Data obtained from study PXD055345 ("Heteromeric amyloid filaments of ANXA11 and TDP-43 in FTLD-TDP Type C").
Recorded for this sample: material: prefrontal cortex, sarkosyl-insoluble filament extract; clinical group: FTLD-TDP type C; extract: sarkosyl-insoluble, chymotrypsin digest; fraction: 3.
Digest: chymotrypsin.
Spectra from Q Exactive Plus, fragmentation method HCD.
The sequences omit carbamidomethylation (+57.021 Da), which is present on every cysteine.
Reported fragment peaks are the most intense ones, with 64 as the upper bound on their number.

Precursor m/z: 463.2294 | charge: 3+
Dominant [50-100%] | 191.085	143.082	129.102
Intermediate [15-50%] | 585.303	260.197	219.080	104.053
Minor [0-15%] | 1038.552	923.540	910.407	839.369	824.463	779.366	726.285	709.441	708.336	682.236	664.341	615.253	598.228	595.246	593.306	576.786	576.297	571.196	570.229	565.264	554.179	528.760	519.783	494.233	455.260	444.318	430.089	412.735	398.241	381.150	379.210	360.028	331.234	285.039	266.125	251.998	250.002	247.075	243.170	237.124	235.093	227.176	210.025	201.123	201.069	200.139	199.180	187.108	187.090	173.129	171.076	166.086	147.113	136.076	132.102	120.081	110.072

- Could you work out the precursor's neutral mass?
  From (m/z − 1.00728) × 3 we get 1386.666 Da.

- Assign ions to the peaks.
  y1 +L 132.102 | y2 +K 260.197 | y3 +A 331.234 | y4 +I 444.318 | y6 +HQ 709.441 | y7 +D 824.463 | y7++ 412.735 | y9 +DV 1038.552 | y9++ 519.783 | y10++ +M 585.303 | b2 +SM 219.080 | y2-NH3 243.170 | y10-H2O++ 576.297 | y10-NH3++ 576.786 | b2-H2O 201.069 | a2 191.085 | internal HQI 379.210 | internal DHQ 381.150 | internal DHQI 494.233 | imm. M 104.053 | imm. H 110.072

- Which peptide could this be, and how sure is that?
  SMMDVDHQIAKL - 99%